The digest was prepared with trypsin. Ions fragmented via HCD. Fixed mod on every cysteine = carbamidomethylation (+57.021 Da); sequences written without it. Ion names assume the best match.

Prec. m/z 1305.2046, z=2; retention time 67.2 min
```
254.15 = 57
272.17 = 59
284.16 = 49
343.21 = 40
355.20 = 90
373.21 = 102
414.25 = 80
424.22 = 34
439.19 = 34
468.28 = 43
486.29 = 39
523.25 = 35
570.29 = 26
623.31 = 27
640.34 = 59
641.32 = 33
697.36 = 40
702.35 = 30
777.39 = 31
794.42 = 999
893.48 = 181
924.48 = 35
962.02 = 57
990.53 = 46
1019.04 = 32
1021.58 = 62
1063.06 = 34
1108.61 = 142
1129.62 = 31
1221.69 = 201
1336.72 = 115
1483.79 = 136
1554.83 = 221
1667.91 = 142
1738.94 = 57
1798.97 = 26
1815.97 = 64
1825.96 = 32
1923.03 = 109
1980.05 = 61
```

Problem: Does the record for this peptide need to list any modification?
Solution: No, nothing to report.

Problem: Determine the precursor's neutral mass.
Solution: 2608.395 Da, found by subtracting 1.00728 from the m/z and multiplying the difference by 2.

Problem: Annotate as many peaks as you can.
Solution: 272.17 y2 +PR, 343.21 y3 +A, 414.25 y4 +A, 640.34 y6 +PE, 697.36 y7 +G, 794.42 y8 +P, 893.48 y9 +V, 1021.58 y10 +K, 1108.61 y11 +S, 1221.69 y12 +L, 1336.72 y13 +D, 1483.79 y14 +F, 1554.83 y15 +A, 1667.91 y16 +L, 1738.94 y17 +A, 1923.03 y19 +PS, 962.02 y19++, 1980.05 y20 +G, 990.53 y20++, 1019.04 y21++ +G, 373.21 b4, 486.29 b5 +L, 1815.97 b19, 623.31 y6-NH3, 777.39 y8-NH3, 254.15 b3-H2O, 355.20 b4-H2O, 468.28 b5-H2O, 924.48 b11-H2O, 1798.97 b19-NH3, 523.25 internal-PGPEAA

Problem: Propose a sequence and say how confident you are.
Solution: ASLTLSGGPSALAFDLSKVPGPEAAPR (prob. 99%)